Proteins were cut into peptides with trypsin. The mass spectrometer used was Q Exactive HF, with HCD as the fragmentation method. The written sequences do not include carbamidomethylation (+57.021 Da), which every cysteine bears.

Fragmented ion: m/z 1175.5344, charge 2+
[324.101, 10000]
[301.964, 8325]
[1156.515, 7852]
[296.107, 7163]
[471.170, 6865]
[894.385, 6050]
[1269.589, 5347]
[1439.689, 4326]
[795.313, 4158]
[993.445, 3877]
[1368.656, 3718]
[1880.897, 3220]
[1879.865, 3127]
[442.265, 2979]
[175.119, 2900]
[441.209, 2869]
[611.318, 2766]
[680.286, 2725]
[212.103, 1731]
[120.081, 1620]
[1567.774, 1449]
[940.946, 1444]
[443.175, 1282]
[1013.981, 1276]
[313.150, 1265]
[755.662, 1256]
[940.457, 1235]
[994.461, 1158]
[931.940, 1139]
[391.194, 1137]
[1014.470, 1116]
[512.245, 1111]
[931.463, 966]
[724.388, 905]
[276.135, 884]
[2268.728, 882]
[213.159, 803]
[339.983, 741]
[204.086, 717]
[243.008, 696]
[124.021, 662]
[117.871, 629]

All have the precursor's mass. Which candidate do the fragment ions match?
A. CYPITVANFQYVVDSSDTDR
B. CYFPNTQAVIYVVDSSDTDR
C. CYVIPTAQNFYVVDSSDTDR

Candidate B: CYFPNTQAVIYVVDSSDTDR.

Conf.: 0.99
Peak assignments:
175.119 y1
391.194 y3
680.286 y6
795.313 y7
894.385 y8
993.445 y9
1156.515 y10
1269.589 y11
1368.656 y12
1439.689 y13
1567.774 y14
940.457 y17++
1013.981 y18++
324.101 b2
471.170 b3
931.463 y17-H2O++
931.940 y17-NH3++
296.107 a2
443.175 a3
212.103 internal PN
213.159 internal VI
313.150 internal PNT
441.209 internal PNTQ
512.245 internal PNTQA
611.318 internal PNTQAV
120.081 imm F